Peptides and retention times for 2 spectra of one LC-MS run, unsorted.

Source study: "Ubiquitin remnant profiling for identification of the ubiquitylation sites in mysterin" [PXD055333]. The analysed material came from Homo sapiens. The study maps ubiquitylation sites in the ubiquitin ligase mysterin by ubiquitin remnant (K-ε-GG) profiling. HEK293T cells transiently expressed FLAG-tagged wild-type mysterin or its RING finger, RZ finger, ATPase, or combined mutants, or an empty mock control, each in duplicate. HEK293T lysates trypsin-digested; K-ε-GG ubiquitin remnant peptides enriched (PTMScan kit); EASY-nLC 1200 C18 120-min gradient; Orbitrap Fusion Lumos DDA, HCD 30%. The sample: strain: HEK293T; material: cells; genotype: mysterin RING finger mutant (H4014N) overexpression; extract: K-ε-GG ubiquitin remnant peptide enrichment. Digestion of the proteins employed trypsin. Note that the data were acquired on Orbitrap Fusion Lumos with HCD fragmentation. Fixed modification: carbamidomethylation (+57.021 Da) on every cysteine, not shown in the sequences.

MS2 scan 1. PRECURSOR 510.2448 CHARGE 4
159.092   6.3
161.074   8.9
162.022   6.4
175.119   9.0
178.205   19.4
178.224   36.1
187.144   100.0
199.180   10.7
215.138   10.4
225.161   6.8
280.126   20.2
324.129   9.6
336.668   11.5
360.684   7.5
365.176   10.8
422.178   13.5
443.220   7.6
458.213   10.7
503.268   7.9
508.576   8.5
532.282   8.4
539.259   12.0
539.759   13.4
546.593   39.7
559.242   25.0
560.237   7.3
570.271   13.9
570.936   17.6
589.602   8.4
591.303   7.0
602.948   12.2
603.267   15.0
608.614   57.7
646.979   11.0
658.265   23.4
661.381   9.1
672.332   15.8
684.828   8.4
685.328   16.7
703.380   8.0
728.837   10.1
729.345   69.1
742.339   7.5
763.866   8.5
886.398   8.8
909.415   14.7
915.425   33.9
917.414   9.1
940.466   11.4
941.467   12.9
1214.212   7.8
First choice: TLDAHEDK[GG]VWGLHCSR
Assignment confidence: 99%
Fragment matches: 159.092 is imm(W) | 175.119 is y1 | 187.144 is a2 | 215.138 is b2 | 280.126 is y4^2+ | 324.129 is DAH internal | 336.668 is y5^2+ | 365.176 is y6^2+ | 422.178 is y3 | 458.213 is y7^2+ | 546.593 is y12^3+ | 559.242 is y4 | 570.271 is y13^3+ | 608.614 is y14^3+ | 672.332 is y5 | 729.345 is y6 | 742.339 is y11-NH3^2+ | 915.425 is y7
tR = 49.8 min

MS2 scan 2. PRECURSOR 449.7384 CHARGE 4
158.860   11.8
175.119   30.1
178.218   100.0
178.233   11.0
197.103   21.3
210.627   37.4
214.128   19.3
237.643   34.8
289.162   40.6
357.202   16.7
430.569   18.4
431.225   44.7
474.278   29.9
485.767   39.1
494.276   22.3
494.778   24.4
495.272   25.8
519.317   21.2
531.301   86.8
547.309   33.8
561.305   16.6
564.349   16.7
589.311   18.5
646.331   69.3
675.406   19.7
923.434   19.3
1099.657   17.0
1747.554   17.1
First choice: GRPHVKPTNYDK[GG]NR
Assignment confidence: 99%
Fragment matches: 175.119 is y1 | 197.103 is b2-NH3 | 214.128 is b2 | 289.162 is y2 | 485.767 is b9-NH3^2+ | 494.276 is b9^2+ | 494.778 is b9^2+ 13C | 519.317 is a5 | 531.301 is y3 | 547.309 is b5 | 646.331 is y4 | 675.406 is b6 | 923.434 is y6
tR = 31.2 min